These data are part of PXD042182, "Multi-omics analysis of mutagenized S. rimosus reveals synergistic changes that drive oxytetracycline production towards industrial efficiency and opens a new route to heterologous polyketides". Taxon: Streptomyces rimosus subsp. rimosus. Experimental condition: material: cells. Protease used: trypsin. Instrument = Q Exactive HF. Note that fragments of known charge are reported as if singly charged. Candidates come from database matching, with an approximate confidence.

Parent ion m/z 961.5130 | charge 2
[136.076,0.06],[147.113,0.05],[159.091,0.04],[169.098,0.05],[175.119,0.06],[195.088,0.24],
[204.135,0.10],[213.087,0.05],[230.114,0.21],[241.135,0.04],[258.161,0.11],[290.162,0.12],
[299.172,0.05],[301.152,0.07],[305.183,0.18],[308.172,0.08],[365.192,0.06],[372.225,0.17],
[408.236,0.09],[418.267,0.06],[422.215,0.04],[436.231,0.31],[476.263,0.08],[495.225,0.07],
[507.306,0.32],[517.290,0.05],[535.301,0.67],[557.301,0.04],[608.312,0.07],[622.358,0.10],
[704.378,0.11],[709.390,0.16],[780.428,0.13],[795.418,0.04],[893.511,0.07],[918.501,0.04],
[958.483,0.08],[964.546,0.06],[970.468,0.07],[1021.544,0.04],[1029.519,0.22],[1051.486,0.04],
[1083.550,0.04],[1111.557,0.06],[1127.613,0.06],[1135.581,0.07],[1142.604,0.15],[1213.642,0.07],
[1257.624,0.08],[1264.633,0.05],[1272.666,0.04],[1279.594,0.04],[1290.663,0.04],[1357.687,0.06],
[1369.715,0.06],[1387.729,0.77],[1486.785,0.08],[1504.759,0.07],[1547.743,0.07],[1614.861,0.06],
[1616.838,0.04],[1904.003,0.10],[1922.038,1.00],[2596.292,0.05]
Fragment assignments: imm(Y) (136.076) | y1 (147.113) | b2 (195.088) | y2 (204.135) | b3-H2O (290.162) | int GLGA (299.172) | y3 (305.183) | b3 (308.172) | b4 (365.192) | a5 (408.236) | y4 (418.267) | b5 (436.231) | int PYYA (495.225) | a6 (507.306) | b6-H2O (517.290) | b6 (535.301) | int PYYAL (608.312) | y6 (622.358) | y7 (709.390) | y8 (780.428) | b8 (795.418) | y9 (893.511) | b9 (958.483) | y10 (964.546) | b10 (1029.519) | y11 (1127.613) | b11 (1142.604) | b12 (1213.642) | y12-H2O (1272.666) | b14 (1357.687) | y13-H2O (1369.715) | y13 (1387.729) | y14 (1486.785) | b15 (1504.759) | y16 (1614.861)
ID: HGLGAVPYYALASGFLTGK (very strong, 99%)
Mods: none; Calculated monoisotopic mass: 1921.0098 Da; Precursor mass error: +0.9 ppm; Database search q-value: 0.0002; Organism: Streptomyces rimosus; Measured neutral mass: 1921.011 Da; Order not fixed by the main ion series: H1-G2, P7-Y8